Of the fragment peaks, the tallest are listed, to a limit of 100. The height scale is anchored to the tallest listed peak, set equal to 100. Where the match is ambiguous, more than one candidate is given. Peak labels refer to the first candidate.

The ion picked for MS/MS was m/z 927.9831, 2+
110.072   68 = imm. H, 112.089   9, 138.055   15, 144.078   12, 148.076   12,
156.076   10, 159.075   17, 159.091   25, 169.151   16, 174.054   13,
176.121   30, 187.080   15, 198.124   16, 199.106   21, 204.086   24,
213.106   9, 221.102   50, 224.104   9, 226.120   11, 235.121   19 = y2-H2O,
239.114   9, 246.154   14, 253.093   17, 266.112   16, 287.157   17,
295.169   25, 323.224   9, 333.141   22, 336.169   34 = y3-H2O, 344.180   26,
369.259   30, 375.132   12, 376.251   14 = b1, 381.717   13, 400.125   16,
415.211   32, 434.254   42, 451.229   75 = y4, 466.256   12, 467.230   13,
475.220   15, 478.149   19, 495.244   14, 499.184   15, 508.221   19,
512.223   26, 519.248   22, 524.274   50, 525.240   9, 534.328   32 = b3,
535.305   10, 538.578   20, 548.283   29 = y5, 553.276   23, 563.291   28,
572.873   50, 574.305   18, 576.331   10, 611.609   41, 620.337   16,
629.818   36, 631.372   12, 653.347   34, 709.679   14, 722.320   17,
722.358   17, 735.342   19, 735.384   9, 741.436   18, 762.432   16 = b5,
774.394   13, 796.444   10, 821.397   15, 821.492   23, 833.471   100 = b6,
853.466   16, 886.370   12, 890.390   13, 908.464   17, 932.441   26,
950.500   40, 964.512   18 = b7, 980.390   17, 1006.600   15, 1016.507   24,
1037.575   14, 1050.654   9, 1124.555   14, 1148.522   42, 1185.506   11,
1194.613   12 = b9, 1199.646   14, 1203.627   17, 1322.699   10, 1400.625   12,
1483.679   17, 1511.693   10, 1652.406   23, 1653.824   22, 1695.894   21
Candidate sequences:
  [TMTpro]-AASDIAMTELPPTHP	99%
Error: -0.1 ppm
Bond coverage: 8 of 14
Protein's organism: Homo sapiens
Cleavage: one end was not made by the enzyme
Stretches of unproven order: A2-S3, D4-I5, T8-E9, P12-P15

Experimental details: Biological source: Homo sapiens. The sample: run type: fraction series; material: spinal cord tissue; extract: high-pH reversed-phase peptide fraction; fraction: 60. Protease for the digest: trypsin. The mass spectrometer used was Orbitrap Astral, with HCD as the fragmentation method.